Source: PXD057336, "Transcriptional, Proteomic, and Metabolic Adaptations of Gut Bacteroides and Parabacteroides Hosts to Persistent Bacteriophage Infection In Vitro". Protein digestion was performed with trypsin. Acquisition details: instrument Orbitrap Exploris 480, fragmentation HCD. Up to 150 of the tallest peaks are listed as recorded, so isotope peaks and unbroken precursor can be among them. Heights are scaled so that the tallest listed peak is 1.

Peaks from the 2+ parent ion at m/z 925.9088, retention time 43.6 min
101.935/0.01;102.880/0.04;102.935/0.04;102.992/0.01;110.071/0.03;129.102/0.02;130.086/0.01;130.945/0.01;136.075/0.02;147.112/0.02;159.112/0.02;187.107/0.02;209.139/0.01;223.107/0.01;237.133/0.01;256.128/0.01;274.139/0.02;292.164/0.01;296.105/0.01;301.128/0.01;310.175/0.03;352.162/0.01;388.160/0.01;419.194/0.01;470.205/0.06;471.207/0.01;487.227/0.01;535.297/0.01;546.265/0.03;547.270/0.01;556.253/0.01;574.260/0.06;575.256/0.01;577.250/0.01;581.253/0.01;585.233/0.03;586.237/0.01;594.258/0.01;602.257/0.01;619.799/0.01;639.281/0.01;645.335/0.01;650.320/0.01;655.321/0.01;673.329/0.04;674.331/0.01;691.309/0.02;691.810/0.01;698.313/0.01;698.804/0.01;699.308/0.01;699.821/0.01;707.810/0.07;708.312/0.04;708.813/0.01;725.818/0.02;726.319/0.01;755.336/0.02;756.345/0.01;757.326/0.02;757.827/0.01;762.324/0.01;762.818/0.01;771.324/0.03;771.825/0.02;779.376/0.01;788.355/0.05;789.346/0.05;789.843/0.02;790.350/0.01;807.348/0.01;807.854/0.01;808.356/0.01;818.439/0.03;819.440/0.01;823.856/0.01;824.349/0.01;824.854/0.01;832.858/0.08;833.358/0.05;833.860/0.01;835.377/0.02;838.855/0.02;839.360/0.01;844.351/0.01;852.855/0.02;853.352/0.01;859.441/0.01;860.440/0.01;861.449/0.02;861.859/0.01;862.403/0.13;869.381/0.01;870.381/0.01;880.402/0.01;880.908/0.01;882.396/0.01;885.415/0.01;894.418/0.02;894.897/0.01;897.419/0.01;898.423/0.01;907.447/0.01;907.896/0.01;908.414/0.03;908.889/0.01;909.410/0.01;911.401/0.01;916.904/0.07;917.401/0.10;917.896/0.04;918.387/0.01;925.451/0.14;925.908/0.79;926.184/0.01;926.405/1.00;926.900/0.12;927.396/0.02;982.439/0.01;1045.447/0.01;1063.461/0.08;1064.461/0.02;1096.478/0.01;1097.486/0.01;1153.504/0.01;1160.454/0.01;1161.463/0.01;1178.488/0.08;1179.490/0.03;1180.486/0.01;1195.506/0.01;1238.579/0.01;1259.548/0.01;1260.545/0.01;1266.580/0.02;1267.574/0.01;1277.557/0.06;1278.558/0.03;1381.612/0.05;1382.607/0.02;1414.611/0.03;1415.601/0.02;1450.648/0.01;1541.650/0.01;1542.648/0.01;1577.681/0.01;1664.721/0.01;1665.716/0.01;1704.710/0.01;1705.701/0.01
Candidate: SVSYHVDHGNGLDC(cam)YK
Certainty: confident, 99%
Mods: carbamidomethylation on C14 | Formula: C79H115N23O27S | Theoretical neutral mass: 1849.8053 Da | Intensity explained: 82% | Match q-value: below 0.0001 | Residues whose order the peaks leave open: H8-G9
Peak labels: 110.071 [Imm-H], 129.102 [y1-H2O+], 130.086 [y1-NH3+], 136.075 [Imm-Y], 147.112 [y1+], 159.112 [a2+], 187.107 [b2+], 209.139 [internal-HV-CO], 237.133 [internal-HV], 256.128 [b3-H2O+], 274.139 [b3+], 292.164 [y2-H2O+], 301.128 [internal-YH], 310.175 [y2+], 352.162 [internal-HVD], 388.160 [internal-SYH], 419.194 [b4-H2O+], 470.205 [y3+], 471.207 [y3+ iso1], 487.227 [internal-VSYH], 546.265 [a5+], 547.270 [a5+ iso1], 556.253 [b5-H2O+], 574.260 [b5+], 577.250 [b11++], 585.233 [y4+], 586.237 [y4+ iso1], 639.281 [y11++], 645.335 [a6+], 655.321 [b6-H2O+], 673.329 [b6+], 674.331 [b6+ iso1], 691.309 [b13++], 691.810 [b13++ iso1], 698.313 [y5+], 698.804 [y12-H2O++], 699.308 [y12-H2O++ iso1], 707.810 [y12++], 708.312 [y12++ iso1], 708.813 [y12++ iso2], 755.336 [y6+], 756.345 [y6+ iso1], 762.324 [b14-H2O++], 762.818 [b14-NH3++], 771.324 [b14++], 771.825 [b14++ iso1], 788.355 [b7+], 789.346 [y13++], 789.843 [y13++ iso1], 790.350 [y13++ iso2], 823.856 [y14-H2O++], 832.858 [y14++], 833.358 [y14++ iso1], 833.860 [y14++ iso2], 852.855 [b15++], 853.352 [b15++ iso1], 869.381 [y7+], 870.381 [y7+ iso1], 882.396 [y15++], 916.904 [precursor-H2O++], 917.401 [precursor-NH3++], 917.896 [precursor-NH3++ iso1], 925.908 [precursor++], 926.405 [precursor++ iso1], 926.900 [precursor++ iso2], 927.396 [precursor++ iso3], 982.439 [b9+], 1045.447 [y9-H2O+], 1063.461 [y9+], 1064.461 [y9+ iso1], 1096.478 [b10+], 1097.486 [b10+ iso1], 1153.504 [b11+], 1161.463 [y10-NH3+], 1178.488 [y10+], 1179.490 [y10+ iso1], 1180.486 [y10+ iso2], 1259.548 [y11-H2O+], 1260.545 [y11-H2O+ iso1], 1266.580 [b12+], 1267.574 [b12+ iso1], 1277.557 [y11+], 1278.558 [y11+ iso1], 1381.612 [b13+], 1382.607 [b13+ iso1], 1414.611 [y12+], 1541.650 [b14+], 1542.648 [b14+ iso1], 1577.681 [y13+], 1664.721 [y14+], 1665.716 [y14+ iso1], 1704.710 [b15+], 1705.701 [b15+ iso1]